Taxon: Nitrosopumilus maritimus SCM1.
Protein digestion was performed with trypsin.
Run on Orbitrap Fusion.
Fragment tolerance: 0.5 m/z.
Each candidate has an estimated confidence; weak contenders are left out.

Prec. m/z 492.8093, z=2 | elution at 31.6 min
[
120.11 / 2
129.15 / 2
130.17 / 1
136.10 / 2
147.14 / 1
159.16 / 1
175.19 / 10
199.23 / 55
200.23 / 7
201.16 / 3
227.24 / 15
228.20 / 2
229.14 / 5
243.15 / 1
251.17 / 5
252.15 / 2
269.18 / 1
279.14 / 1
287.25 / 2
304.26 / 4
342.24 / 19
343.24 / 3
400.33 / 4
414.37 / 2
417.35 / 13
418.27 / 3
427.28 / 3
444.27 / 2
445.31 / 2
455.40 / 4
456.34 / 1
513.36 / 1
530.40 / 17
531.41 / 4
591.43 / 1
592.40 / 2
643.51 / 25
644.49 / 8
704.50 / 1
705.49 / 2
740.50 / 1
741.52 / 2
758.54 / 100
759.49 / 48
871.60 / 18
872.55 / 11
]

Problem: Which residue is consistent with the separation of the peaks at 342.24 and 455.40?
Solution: The distance between the peaks is 113.16, which fits the residue mass of leucine or isoleucine (L/I), 113.08.

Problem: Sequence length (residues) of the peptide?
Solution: 8 residues long.

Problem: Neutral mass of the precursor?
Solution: Subtract 1.00728 from the m/z and multiply the result by 2: 983.604 Da.

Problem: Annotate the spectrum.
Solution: 175.19: y(1), 199.23: a(2), 227.24: b(2), 304.26: y(2), 342.24: b(3), 400.33: y(3)-NH3, 417.35: y(3), 418.27: y(3) isotope, 455.40: b(4), 456.34: b(4) isotope, 530.40: y(4), 531.41: y(4) isotope, 643.51: y(5), 644.49: y(5) isotope, 758.54: y(6), 759.49: y(6) isotope, 871.60: y(7), 872.55: y(7) isotope

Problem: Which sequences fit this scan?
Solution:
1. IIDLIIER 99%

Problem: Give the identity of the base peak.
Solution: m/z 758.54 is labelled y(6), which refers to the last 6 residues (DLIIER), charge 1+.